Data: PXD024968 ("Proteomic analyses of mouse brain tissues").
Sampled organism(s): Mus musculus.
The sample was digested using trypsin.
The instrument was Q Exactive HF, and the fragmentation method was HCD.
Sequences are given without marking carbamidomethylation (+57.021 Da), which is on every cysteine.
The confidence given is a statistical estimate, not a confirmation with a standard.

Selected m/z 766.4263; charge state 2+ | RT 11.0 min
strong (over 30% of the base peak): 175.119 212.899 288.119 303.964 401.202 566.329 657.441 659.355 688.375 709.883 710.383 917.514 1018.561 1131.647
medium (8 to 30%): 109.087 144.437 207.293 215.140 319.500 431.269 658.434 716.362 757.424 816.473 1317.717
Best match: ITGEITTKQEQKR, confident, 99%
PTMs: none | Elemental formula: C64H114N20O23 | Calculated mass: 1530.8366 Da | Intensity explained: 72% | Cleavages seen: 9 of 12 | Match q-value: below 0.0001 | From protein: Titin (Ttn, A2ASS6) | Protein positions: 538-550 | Organism: Mus musculus
Peak labels:
- 175.12: y1
- 431.27: y3
- 688.38: y5
- 816.47: y6
- 917.51: y7
- 1018.56: y8
- 1131.65: y9
- 566.33: y9++
- 1317.72: y11
- 659.36: y11++
- 709.88: y12++
- 215.14: b2
- 401.20: b4
- 757.42: parent-H2O++
- 288.12: int TGE
- 710.38: y12++ iso1